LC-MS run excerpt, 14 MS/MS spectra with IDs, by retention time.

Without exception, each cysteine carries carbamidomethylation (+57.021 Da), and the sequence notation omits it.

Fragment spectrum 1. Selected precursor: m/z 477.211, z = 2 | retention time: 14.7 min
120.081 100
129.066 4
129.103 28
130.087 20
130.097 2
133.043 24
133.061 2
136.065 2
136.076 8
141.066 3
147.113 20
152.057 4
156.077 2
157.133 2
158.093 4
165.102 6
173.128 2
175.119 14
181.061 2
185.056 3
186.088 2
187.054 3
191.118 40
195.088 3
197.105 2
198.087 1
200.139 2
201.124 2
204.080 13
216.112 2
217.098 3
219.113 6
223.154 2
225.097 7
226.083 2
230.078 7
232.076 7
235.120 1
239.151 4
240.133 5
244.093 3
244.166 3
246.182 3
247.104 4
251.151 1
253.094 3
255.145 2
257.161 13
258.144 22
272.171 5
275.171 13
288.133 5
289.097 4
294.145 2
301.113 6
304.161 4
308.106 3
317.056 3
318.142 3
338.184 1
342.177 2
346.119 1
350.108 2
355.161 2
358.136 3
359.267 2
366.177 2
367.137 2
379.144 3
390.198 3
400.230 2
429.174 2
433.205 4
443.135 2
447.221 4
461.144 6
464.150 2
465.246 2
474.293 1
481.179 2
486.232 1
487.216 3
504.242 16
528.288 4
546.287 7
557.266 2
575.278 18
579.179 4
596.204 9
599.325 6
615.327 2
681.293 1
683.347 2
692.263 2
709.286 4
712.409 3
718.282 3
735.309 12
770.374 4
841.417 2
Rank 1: AFCAGGDQK
Probability: 0.99
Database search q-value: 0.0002 | Taxon: Proteus mirabilis
Assignments: 147.113 y1 | 275.171 y2 | 390.198 y3 | 447.221 y4 | 504.242 y5 | 575.278 y6 | 735.309 y7 | 219.113 b2 | 379.144 b3 | 129.103 y1-H2O | 130.087 y1-NH3 | 257.161 y2-H2O | 258.144 y2-NH3 | 486.232 y5-H2O | 487.216 y5-NH3 | 557.266 y6-H2O | 718.282 y7-NH3 | 191.118 a2 | 129.066 internal-AG | 186.088 internal-AGG | 204.080 internal-CA-CO | 230.078 internal-GGD | 232.076 internal-CA | 244.093 internal-DQ | 289.097 internal-CAG | 301.113 internal-GDQ | 308.106 internal-FC | 346.119 internal-CAGG | 358.136 internal-GGDQ | 120.081 immonium F | 133.043 immonium C(cam)

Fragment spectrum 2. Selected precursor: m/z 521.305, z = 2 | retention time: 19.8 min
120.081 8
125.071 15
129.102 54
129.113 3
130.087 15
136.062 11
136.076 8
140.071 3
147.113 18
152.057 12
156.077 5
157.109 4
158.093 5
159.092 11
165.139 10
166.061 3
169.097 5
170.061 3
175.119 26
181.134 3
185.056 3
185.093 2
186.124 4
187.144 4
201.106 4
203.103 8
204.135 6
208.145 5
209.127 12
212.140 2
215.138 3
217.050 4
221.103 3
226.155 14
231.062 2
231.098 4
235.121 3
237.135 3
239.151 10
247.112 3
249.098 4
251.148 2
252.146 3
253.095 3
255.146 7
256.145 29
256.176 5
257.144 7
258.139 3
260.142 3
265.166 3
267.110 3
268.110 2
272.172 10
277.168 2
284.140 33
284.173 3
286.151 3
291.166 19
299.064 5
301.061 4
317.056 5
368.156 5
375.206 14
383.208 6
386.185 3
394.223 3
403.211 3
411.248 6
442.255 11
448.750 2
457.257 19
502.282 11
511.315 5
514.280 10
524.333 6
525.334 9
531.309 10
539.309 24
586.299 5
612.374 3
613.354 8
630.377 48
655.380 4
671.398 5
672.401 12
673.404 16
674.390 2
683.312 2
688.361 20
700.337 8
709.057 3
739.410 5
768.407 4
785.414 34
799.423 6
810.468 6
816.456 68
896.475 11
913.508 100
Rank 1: KPWVRPMK
Probability: 0.99
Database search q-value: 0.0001 | Taxon: Proteus mirabilis
Assignments: 147.113 y1 | 375.206 y3 | 531.309 y4 | 630.377 y5 | 816.456 y6 | 913.508 y7 | 457.257 y7²⁺ | 226.155 b2 | 129.102 y1-H2O | 130.087 y1-NH3 | 260.142 y2-H2O | 514.280 y4-NH3 | 613.354 y5-NH3 | 799.423 y6-NH3 | 896.475 y7-NH3 | 208.145 b2-H2O | 209.127 b2-NH3 | 394.223 b3-H2O | 383.208 internal-PWV | 442.255 internal-WVR | 539.309 internal-PWVR | 129.113 immonium R | 159.092 immonium W
Likely also present: TEHFIVHR/2 at m/z 519.78, with 175.119 y1 | 231.098 b2 | 368.156 b3 | 411.248 y3 | 524.333 y4 | 671.398 y5

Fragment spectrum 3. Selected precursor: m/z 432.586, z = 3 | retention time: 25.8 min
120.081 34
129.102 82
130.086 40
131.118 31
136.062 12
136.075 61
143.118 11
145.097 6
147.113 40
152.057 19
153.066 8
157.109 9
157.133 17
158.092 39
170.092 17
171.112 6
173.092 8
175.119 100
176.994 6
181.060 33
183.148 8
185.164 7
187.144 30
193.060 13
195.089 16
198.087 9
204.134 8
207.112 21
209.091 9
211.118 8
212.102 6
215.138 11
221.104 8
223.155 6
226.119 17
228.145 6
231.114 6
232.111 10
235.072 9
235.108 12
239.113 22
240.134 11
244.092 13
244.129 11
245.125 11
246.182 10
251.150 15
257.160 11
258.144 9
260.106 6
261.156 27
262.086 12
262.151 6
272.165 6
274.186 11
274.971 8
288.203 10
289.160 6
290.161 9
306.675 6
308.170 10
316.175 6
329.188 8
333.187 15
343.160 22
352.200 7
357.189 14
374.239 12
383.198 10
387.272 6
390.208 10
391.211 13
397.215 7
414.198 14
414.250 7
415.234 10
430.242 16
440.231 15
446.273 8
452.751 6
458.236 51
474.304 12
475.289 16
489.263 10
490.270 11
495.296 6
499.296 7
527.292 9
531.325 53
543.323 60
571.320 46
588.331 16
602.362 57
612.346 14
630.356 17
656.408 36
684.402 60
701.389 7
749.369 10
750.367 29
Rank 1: RAETILHTINK
Probability: 0.99
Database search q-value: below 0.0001 | Taxon: Proteus mirabilis
Assignments: 147.113 y1 | 261.156 y2 | 374.239 y3 | 475.289 y4 | 612.346 y5 | 306.675 y5²⁺ | 228.145 b2 | 357.189 b3 | 458.236 b4 | 571.320 b5 | 684.402 b6 | 129.102 y1-H2O | 130.086 y1-NH3 | 244.129 y2-NH3 | 211.118 b2-NH3 | 170.092 b3-H2O²⁺ | 452.751 b8-H2O²⁺ | 430.242 a4 | 656.408 a6 | 352.200 internal-LHT
Likely also present: YASPIASR/2 at m/z 432.73, with 175.119 y1 | 235.108 b2 | 262.151 y2 | 333.187 y3 | 446.273 y4 | 543.323 y5 | 630.356 y6 | 701.389 y7

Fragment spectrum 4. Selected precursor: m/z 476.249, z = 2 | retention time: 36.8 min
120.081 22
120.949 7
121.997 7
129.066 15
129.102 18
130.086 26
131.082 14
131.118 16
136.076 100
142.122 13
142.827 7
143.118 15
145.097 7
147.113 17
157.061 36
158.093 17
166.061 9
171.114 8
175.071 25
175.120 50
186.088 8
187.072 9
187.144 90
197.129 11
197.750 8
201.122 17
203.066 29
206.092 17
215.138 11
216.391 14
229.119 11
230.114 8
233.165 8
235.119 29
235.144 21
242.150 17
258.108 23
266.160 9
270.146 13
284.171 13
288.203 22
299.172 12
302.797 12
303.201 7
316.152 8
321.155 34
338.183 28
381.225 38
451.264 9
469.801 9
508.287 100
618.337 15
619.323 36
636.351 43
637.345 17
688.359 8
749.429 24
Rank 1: SDLQGIYR
Probability: 0.99
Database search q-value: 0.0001 | Taxon: Proteus mirabilis
Assignments: 175.120 y1 | 338.183 y2 | 451.264 y3 | 508.287 y4 | 636.351 y5 | 749.429 y6 | 203.066 b2 | 316.152 b3 | 158.093 y1-NH3 | 321.155 y2-NH3 | 619.323 y5-NH3 | 175.071 a2 | 143.118 internal-GI-CO | 171.114 internal-GI | 186.088 internal-QG | 201.122 internal-DL-CO | 229.119 internal-DL | 242.150 internal-LQ | 299.172 internal-LQG | 136.076 immonium Y

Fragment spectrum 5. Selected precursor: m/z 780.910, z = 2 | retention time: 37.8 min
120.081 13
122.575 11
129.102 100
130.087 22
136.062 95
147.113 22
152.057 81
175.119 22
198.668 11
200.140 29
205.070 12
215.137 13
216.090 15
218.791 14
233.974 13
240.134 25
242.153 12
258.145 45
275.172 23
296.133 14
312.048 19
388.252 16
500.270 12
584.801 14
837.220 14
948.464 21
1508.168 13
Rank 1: KEELLTSQDELQK
Probability: 0.99
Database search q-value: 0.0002 | Taxon: Proteus mirabilis
Assignments: 147.113 y1 | 275.172 y2 | 388.252 y3 | 948.464 y8 | 258.145 b2 | 500.270 b4 | 129.102 y1-H2O | 130.087 y1-NH3 | 240.134 b2-H2O

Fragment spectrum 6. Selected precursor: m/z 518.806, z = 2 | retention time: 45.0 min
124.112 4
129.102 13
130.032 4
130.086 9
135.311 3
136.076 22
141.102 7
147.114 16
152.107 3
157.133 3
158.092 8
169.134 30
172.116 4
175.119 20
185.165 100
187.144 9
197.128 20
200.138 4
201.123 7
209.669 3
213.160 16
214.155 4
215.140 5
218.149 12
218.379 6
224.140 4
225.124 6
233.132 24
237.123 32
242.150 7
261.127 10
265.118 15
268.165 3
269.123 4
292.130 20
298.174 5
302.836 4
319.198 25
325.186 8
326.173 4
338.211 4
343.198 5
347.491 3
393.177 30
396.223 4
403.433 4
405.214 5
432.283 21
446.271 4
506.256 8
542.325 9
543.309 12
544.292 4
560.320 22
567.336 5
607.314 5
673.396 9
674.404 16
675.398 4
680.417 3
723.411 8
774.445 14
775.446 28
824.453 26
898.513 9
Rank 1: LVTYQLTAK
Probability: 0.99
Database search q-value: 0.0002 | Taxon: Proteus mirabilis
Assignments: 147.114 y1 | 218.149 y2 | 319.198 y3 | 432.283 y4 | 723.411 y6 | 824.453 y7 | 213.160 b2 | 129.102 y1-H2O | 130.086 y1-NH3 | 200.138 y2-H2O | 201.123 y2-NH3 | 542.325 y5-H2O | 543.309 y5-NH3 | 185.165 a2 | 325.186 internal-QLT-H2O | 343.198 internal-QLT | 393.177 internal-TYQ | 405.214 internal-YQL | 136.076 immonium Y
Likely also present: M(ox)LTINATVR/2 at m/z 517.79, with 175.119 y1 | 261.127 b2 | 446.271 y4 | 560.320 y5 | 673.396 y6 | 774.445 y7

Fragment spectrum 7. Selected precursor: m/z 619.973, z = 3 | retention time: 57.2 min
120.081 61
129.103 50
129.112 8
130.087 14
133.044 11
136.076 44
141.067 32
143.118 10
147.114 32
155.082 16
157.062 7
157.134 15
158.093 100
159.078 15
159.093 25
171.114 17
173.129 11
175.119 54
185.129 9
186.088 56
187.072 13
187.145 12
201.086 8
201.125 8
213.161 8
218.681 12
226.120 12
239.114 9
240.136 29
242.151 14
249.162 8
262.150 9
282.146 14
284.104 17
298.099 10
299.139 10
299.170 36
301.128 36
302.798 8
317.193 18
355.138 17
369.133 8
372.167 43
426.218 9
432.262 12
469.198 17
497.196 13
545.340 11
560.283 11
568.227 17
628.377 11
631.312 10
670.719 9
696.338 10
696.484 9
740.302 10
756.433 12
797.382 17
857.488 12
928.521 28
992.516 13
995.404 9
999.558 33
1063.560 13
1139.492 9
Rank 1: NALAGACHAATQM(ox)LGISR
Probability: 0.90
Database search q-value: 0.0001 | Taxon: Proteus mirabilis
Assignments: 175.119 y1 | 262.150 y2 | 432.262 y4 | 545.340 y5 | 992.516 y9 | 1063.560 y10 | 186.088 b2 | 299.170 b3 | 628.377 y6-CH4SO | 756.433 y7-CH4SO | 857.488 y8-CH4SO | 928.521 y9-CH4SO | 999.558 y10-CH4SO | 282.146 b3-NH3 | 158.093 a2 | 242.151 internal-LAG | 369.133 internal-ACH | 129.112 immonium R | 133.044 immonium C(cam)

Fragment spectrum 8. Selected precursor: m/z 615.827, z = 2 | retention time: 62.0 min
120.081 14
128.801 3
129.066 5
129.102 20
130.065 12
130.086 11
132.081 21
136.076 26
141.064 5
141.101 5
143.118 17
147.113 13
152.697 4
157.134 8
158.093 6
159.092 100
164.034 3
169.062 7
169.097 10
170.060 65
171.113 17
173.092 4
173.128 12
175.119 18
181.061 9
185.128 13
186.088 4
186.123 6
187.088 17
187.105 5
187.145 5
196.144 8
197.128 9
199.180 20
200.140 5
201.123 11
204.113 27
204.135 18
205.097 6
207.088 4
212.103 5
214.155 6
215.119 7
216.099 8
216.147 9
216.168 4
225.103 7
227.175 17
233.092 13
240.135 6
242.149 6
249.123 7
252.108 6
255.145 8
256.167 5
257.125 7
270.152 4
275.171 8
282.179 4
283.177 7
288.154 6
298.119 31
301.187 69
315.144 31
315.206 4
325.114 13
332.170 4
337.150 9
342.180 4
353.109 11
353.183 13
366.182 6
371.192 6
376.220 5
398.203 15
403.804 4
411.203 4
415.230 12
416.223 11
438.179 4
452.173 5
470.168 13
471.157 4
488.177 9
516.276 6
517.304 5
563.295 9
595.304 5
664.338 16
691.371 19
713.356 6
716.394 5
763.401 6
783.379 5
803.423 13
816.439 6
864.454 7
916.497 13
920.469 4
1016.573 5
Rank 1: WQISVTTNPGK
Probability: 0.99
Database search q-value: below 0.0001 | Taxon: Proteus mirabilis
Assignments: 147.113 y1 | 204.135 y2 | 301.187 y3 | 415.230 y4 | 516.276 y5 | 716.394 y7 | 803.423 y8 | 916.497 y9 | 315.144 b2 | 129.102 y1-H2O | 130.086 y1-NH3 | 186.123 y2-H2O | 187.105 y2-NH3 | 283.177 y3-H2O | 398.203 y4-NH3 | 298.119 b2-NH3 | 411.203 b3-NH3 | 288.154 internal-SVT | 159.092 immonium W

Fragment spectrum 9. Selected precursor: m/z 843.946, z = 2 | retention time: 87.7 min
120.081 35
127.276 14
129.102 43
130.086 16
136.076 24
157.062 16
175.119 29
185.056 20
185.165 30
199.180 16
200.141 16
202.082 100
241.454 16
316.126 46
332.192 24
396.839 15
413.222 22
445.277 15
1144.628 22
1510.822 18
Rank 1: NSNINPMIASTVIANK
Probability: 0.90
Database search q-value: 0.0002 | Taxon: Proteus mirabilis
Assignments: 332.192 y3 | 445.277 y4 | 202.082 b2 | 316.126 b3 | 129.102 y1-H2O | 130.086 y1-NH3 | 185.056 b2-NH3 | 413.222 internal-PMIA

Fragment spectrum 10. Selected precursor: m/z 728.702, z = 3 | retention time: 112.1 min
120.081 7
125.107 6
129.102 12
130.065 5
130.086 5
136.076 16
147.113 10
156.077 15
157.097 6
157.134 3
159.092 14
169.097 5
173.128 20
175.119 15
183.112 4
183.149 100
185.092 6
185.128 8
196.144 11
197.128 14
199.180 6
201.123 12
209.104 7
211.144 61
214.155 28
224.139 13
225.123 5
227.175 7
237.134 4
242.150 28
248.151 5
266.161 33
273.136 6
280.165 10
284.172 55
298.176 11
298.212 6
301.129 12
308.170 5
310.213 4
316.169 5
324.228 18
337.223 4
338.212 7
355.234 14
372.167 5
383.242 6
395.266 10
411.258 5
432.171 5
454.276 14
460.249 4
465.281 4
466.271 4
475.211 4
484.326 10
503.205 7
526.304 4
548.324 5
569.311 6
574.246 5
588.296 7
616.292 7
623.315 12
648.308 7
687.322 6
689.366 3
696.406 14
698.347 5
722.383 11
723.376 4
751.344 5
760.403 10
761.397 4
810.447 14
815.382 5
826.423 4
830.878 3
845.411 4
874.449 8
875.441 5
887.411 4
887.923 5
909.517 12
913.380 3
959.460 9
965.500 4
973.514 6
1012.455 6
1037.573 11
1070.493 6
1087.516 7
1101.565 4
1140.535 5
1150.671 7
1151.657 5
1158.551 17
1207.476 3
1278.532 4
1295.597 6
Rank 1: LSPLLAMYHAQNFEDAVHK
Probability: 0.99
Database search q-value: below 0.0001 | Taxon: Proteus mirabilis
Assignments: 147.113 y1 | 284.172 y2 | 383.242 y3 | 454.276 y4 | 569.311 y5 | 698.347 y6 | 845.411 y7 | 959.460 y8 | 1087.516 y9 | 1158.551 y10 | 1295.597 y11 | 648.308 y11²⁺ | 830.878 y14²⁺ | 887.411 y15²⁺ | 201.123 b2 | 298.176 b3 | 411.258 b4 | 129.102 y1-H2O | 130.086 y1-NH3 | 266.161 y2-H2O | 1070.493 y9-NH3 | 1140.535 y10-H2O | 183.112 b2-H2O | 280.165 b3-H2O | 173.128 a2 | 298.212 internal-LLA | 308.170 internal-AVH | 316.169 internal-LAM | 324.228 internal-PLL | 372.167 internal-YHA | 395.266 internal-PLLA | 432.171 internal-MYH | 503.205 internal-AMYH | 526.304 internal-PLLAM | 689.366 internal-PLLAMY | 120.081 immonium F | 136.076 immonium Y

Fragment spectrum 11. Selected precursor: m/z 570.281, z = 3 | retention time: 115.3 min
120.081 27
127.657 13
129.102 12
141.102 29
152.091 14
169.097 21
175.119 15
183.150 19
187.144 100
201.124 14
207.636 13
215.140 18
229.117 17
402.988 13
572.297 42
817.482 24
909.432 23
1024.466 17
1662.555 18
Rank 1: TLEDILDAEHPNWR
Probability: 0.90
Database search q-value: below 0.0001 | Taxon: Proteus mirabilis
Assignments: 175.119 y1 | 909.432 y7 | 1024.466 y8 | 215.140 b2 | 572.297 b5 | 187.144 a2 | 201.124 internal-DI-CO | 229.117 internal-DI

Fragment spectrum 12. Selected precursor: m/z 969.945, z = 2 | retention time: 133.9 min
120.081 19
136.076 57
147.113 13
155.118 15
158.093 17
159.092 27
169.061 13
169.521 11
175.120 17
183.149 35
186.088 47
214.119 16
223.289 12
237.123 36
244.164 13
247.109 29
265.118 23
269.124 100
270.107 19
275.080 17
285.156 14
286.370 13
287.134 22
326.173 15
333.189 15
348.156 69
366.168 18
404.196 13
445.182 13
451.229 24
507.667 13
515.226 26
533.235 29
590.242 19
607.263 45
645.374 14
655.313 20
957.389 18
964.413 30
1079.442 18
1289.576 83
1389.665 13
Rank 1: NATYTVPIDGGGWCNWK
Probability: 0.99
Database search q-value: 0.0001
Assignments: 147.113 y1 | 333.189 y2 | 607.263 y4 | 964.413 y8 | 1079.442 y9 | 1289.576 y11 | 186.088 b2 | 287.134 b3 | 590.242 y4-NH3 | 169.061 b2-NH3 | 269.124 b3-H2O | 270.107 b3-NH3 | 533.235 b5-H2O | 158.093 a2 | 237.123 internal-TY-CO | 247.109 internal-TY-H2O | 265.118 internal-TY | 275.080 internal-CN | 326.173 internal-PID | 348.156 internal-TYT-H2O | 366.168 internal-TYT | 136.076 immonium Y | 159.092 immonium W

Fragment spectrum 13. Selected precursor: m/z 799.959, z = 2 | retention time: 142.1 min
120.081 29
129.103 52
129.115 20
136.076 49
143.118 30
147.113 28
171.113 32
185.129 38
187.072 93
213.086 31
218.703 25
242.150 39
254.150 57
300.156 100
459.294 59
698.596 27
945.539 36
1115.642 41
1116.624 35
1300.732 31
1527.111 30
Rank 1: EGILAGISSGAAIAAAVK
Probability: 0.90
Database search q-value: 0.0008 | Taxon: Proteus mirabilis
Assignments: 147.113 y1 | 459.294 y5 | 945.539 y11 | 1115.642 y13 | 187.072 b2 | 300.156 b3 | 129.103 y1-H2O | 143.118 internal-GI-CO | 171.113 internal-GI | 185.129 internal-LA | 242.150 internal-LAG

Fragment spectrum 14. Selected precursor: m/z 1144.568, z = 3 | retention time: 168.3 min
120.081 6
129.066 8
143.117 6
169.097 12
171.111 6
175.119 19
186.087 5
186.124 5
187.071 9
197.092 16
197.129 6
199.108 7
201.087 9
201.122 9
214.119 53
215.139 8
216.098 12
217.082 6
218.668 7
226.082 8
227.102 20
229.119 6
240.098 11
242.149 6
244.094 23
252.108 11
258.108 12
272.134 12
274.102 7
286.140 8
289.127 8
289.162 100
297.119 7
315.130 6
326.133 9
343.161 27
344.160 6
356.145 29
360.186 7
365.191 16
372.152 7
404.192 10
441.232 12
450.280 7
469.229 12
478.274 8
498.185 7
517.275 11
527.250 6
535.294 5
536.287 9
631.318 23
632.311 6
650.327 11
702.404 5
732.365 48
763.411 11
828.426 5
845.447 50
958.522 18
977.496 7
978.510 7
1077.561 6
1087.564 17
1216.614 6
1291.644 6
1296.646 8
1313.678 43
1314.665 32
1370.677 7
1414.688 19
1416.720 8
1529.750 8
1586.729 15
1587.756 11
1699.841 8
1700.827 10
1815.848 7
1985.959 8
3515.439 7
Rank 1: VNEQGEAELINHLGIDLGDTPEEILTNLDNR
Probability: 0.99
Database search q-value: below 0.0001 | Taxon: Proteus mirabilis
Assignments: 175.119 y1 | 289.162 y2 | 404.192 y3 | 517.275 y4 | 631.318 y5 | 732.365 y6 | 845.447 y7 | 958.522 y8 | 1087.564 y9 | 1216.614 y10 | 1313.678 y11 | 1529.750 y13 | 1699.841 y15 | 214.119 b2 | 343.161 b3 | 272.134 y2-NH3 | 828.426 y7-NH3 | 535.294 y9-H2O²⁺ | 1296.646 y11-NH3 | 197.092 b2-NH3 | 326.133 b3-NH3 | 186.124 a2 | 143.117 internal-LG-CO | 171.111 internal-LG | 186.087 internal-QG | 187.071 internal-GE | 197.129 internal-LT-H2O | 199.108 internal-TP | 201.087 internal-EA | 201.122 internal-ID-CO | 215.139 internal-LT | 216.098 internal-TN | 217.082 internal-DT | 226.082 internal-NE-H2O | 227.102 internal-PE | 229.119 internal-ID | 240.098 internal-EQ-H2O | 244.094 internal-NE | 252.108 internal-NH | 258.108 internal-EQ | 274.102 internal-GDT | 286.140 internal-GID | 297.119 internal-EQG-H2O | 315.130 internal-EQG | 356.145 internal-PEE | 365.191 internal-INH | 372.152 internal-NEQ | 469.229 internal-PEEI | 478.274 internal-LINH

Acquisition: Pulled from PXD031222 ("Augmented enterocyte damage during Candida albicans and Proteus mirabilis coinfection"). Organisms in this study: Candida albicans and Proteus mirabilis HI4320. Conditions of this sample: strain: HI4320; medium: KBM cell culture medium; treatment: none (unconditioned medium); time: 5 h. The peptides come from proteins digested with trypsin. Which instrument? Q Exactive HF.